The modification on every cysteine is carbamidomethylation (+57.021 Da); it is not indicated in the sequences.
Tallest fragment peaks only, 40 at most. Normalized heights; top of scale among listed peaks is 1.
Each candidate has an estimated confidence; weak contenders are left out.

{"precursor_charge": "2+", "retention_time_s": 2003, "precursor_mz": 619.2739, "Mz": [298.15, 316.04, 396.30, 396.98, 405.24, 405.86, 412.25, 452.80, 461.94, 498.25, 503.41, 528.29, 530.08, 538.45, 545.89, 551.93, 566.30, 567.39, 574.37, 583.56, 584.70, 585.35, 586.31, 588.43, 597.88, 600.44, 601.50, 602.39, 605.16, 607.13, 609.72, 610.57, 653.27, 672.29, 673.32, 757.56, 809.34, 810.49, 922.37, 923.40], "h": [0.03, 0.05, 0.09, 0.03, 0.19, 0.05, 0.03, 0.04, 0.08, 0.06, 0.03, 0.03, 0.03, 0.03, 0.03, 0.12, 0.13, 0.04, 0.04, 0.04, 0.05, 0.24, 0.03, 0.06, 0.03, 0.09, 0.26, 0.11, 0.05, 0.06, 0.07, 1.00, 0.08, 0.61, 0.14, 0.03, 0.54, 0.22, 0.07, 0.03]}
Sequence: (+27.99)-WTLHSSCYR
ID confidence: fairly high
Other candidates: none close
Formula: C54H76N16O16S
Calculated monoisotopic mass: 1236.5346 Da
Matched intensity: 72%
Residues the ladder does not order: W1-T2, C7-R9
Matched peaks: b2-18 298.15, b2 316.04, y6-18^2 396.30, y6^2 405.24, y7^2 461.94, y3 498.25, b4 566.30, y4 585.35, y4 M+1 586.31, p-18^2 610.57, b5 653.27, y5 672.29, y5 M+1 673.32, y6 809.34, y6 M+1 810.49, y7 922.37, y7 M+1 923.40

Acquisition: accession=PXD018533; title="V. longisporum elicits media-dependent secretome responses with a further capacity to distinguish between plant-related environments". Species sampled: Verticillium longisporum. The study compares the secreted proteins (exoproteome) of the vascular plant pathogen Verticillium longisporum grown in different media, including non-plant media, pectin-rich simulated xylem medium and xylem sap extracted from Brassica napus. Pre-grown mycelium was shifted into each medium for four days, and supernatant proteins were analysed by gel-based label-free LC-MS/MS. Sample details: strain: Vl43; material: culture supernatant (exoproteome); medium: simulated xylem medium; time: 4 days in test medium after 4 days pre-culture. Enzyme: trypsin. Spectra were recorded on LTQ Orbitrap Velos using CID fragmentation. Expect fragment mass errors of up to 0.5 m/z.